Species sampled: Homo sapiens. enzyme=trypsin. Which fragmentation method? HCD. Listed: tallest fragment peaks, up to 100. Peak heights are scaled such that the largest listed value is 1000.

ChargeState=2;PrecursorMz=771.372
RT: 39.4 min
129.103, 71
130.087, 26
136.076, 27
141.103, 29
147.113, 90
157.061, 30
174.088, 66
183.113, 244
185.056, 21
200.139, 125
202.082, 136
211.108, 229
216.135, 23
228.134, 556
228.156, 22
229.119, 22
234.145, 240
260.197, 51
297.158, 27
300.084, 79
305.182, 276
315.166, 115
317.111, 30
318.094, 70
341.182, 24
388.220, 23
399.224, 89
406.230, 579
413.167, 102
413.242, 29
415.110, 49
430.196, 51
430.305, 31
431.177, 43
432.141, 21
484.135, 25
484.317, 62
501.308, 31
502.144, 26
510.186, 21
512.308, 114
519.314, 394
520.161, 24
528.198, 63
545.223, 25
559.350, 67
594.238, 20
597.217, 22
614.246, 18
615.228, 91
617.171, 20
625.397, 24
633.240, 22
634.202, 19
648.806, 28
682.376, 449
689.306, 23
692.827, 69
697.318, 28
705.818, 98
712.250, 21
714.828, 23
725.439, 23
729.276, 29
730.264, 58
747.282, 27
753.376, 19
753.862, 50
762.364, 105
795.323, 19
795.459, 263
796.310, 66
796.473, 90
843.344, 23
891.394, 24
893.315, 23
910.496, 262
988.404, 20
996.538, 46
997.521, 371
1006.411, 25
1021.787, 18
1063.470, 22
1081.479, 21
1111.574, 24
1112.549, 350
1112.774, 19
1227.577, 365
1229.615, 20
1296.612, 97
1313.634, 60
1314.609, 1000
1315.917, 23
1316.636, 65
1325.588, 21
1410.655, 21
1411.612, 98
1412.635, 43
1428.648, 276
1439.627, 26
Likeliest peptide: INSDDSN(deam)LYLTASK, 99%
Source protein: Ras-related protein Rab-34 (RAB34, Q9BZG1); Taxon: Homo sapiens; Neutral mass: 1540.729 Da; Order not shown by the fragments: none
Ion assignments: y1 147.113, y2 234.145, y3 305.182, y4 406.230, y5 519.314, y6 682.376, y7 795.459, y8 910.496, y9 997.521, y10 1112.549, y11 1227.577, y12 1314.609, y13 1428.648, y13(2+) 714.828, b2 228.134, b3 315.166, b4 430.196, b5 545.223, b7 747.282, y1-18 129.103, y1-17 130.087, y2-18 216.135, y4-18 388.220, y5-18 501.308, y12-18(2+) 648.806, y13-17 1411.612, y13-18(2+) 705.818, b2-17 211.108, b3-18 297.158, b4-17 413.167, b5-17 528.198, b6-18 614.246, b6-17 615.228, b7-18 729.276, b8-17 843.344, b9-17 1006.411, a2 200.139, prec-18(2+) 762.364, internal NS-28 174.088, internal NS 202.082, internal N(deam)L 229.119, internal SDD-18 300.084, internal NSD 317.111, internal SDD 318.094, internal DSN(deam)L 431.177, Imm-Y 136.076